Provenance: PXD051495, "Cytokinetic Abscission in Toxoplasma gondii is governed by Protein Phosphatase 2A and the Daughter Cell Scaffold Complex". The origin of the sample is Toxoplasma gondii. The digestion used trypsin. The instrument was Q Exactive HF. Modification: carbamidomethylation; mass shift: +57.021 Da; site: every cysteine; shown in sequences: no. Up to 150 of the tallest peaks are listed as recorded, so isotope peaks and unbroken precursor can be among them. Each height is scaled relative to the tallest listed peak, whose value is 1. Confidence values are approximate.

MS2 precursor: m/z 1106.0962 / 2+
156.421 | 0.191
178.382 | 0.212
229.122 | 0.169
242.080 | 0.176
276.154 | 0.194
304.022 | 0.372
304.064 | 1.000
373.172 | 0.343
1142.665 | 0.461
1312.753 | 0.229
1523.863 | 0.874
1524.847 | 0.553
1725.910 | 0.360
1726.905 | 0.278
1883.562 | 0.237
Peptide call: DSLGISDPNGILAEIVIDTIR
Estimated confidence: 0.60
Lower-ranked matches: -
Matched peaks: y10 (1142.665), y14 (1523.863), y16 (1725.910), b4 (373.172), y16 isotope (1726.905)